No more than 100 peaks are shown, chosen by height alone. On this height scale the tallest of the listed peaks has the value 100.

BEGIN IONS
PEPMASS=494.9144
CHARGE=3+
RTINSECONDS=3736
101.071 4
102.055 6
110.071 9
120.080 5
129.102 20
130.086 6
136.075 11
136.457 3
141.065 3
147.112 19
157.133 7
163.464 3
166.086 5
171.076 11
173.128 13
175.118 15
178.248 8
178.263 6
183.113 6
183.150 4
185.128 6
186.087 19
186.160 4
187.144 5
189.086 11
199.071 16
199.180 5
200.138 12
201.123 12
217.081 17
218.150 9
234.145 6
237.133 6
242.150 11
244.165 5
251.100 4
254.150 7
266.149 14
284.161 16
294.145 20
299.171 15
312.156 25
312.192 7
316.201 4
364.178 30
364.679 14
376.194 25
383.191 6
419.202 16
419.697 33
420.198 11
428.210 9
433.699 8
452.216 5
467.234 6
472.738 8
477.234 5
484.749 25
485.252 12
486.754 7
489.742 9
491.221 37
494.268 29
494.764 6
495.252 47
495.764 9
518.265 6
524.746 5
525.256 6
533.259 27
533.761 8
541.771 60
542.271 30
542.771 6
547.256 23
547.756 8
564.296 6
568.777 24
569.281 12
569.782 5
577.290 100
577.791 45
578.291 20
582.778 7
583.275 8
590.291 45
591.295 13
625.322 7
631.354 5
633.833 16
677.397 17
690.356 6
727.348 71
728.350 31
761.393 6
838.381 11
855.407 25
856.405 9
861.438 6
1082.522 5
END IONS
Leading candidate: ESIANLQHVDSNR (confidence 99%)
Modifications: none | Precursor mass error: -0.6 ppm | Share of listed intensity explained: 67% | Backbone bonds with an ion: 10 of 12 | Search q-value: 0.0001
Peaks accounted for:
101.071 immonium Q
102.055 a1
110.071 immonium H
157.133 internal IA-CO
173.128 internal SI-CO
175.118 y1
183.113 internal SI-H2O
185.128 internal IA
186.087 internal AN
189.086 a2
199.071 b2-H2O
201.123 internal SI
217.081 b2
237.133 internal HV
242.150 internal LQ
299.171 internal IAN
312.156 b3-H2O
364.178 y6^2
364.679 y6^2 iso1
376.194 y3
383.191 b4-H2O
419.202 y7-H2O^2
419.697 y7-NH3^2
420.198 y7-NH3^2 iso1
428.210 y7^2
484.749 y8^2
485.252 y8^2 iso1
491.221 y4
533.259 y9-NH3^2
533.761 y9-NH3^2 iso1
541.771 y9^2
542.271 y9^2 iso1
542.771 y9^2 iso2
568.777 y10-NH3^2
569.281 y10-NH3^2 iso1
569.782 y10-NH3^2 iso2
577.290 y10^2
577.791 y10^2 iso1
578.291 y10^2 iso2
590.291 y5
591.295 y5 iso1
625.322 y11-NH3^2
633.833 y11^2
727.348 y6
728.350 y6 iso1
838.381 y7-NH3
855.407 y7
856.405 y7 iso1

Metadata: Sample conditions: organism: Saccharomyces cerevisiae. Proteins were proteolysed with trypsin. Spectra were acquired by HCD fragmentation.